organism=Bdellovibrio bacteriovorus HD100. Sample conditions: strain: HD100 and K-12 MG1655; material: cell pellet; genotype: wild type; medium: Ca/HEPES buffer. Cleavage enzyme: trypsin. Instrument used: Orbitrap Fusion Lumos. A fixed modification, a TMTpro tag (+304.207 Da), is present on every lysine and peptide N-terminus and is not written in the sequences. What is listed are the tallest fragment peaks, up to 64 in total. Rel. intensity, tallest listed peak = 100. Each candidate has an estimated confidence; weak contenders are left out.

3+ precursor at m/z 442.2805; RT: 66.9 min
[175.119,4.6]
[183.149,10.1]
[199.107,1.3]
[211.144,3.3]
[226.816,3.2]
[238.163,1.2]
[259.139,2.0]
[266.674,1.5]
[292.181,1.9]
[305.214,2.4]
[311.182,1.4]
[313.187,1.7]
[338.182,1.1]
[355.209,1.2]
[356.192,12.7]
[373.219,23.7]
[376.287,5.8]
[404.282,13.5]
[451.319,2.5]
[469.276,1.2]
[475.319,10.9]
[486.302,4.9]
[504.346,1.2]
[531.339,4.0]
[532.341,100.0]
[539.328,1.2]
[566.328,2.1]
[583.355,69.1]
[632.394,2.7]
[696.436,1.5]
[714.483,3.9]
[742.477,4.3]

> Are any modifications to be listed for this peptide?
No, there is none to report.

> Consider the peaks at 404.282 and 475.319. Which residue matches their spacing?
Gap: 71.037 | Match: alanine (A) | Residue mass: 71.037

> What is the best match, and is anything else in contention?
1) VAGPIPLPTR 99%

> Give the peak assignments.
175.119 is y1; 183.149 is internal PI-CO; 199.107 is internal PT; 211.144 is internal PI; 259.139 is y2-NH3; 292.181 is y5²⁺; 305.214 is cleaved tag; 355.209 is y3-H2O; 356.192 is y3-NH3; 373.219 is y3; 376.287 is a1; 404.282 is b1; 469.276 is y4-NH3; 475.319 is b2; 486.302 is y4; 504.346 is a3; 532.341 is b3; 566.328 is y5-NH3; 583.355 is y5; 696.436 is y6; 714.483 is a5; 742.477 is b5

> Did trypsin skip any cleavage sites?
The peptide contains none.

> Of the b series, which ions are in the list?
b1, b2, b3 and b5.

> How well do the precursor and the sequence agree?
The m/z should be 442.2806 in theory, so the error is -0.2 ppm.

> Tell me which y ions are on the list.
y1, y3, y4, y5 and y6.